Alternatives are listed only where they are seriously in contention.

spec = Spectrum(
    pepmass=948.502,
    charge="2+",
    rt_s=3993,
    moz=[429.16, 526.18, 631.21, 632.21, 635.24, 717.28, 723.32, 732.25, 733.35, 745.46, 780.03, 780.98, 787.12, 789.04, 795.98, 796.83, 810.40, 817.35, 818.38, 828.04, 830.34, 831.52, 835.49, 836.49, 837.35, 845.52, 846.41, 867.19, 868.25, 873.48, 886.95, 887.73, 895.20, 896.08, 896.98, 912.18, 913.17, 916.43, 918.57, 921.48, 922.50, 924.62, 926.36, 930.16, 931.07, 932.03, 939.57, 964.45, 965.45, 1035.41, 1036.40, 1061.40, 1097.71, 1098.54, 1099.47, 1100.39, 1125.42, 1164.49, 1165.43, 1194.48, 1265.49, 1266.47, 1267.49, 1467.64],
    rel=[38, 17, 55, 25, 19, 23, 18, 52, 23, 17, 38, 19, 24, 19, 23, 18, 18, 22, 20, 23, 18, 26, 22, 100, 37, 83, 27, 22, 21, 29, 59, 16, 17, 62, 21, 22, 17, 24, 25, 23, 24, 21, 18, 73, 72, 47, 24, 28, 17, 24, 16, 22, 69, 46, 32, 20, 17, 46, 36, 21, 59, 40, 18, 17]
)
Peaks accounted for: 631.21 is y6, 632.21 is y6 13C, 635.24 is b6, 732.25 is y7, 733.35 is y7 13C, 795.98 is b15^2, 817.35 is b8-18, 835.49 is b8, 845.52 is b16^2, 896.08 is b17^2, 939.57 is prec-18^2, 964.45 is b9, 965.45 is b9 13C, 1035.41 is b10, 1036.40 is b10 13C, 1061.40 is y10, 1164.49 is b11, 1165.43 is b11 13C, 1265.49 is b12, 1266.47 is b12 13C
Candidates:
1. VHTALLSIEAETPDLVTS - 99%
Modified residues: none; Calculated monoisotopic mass: 1894.9888 Da; Matched intensity: 35%; Backbone bonds with an ion: 9 of 17; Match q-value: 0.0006

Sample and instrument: Protease: trypsin. MS2 fragmentation method: CID. Fragment masses are of low resolution, good to about 0.5 m/z.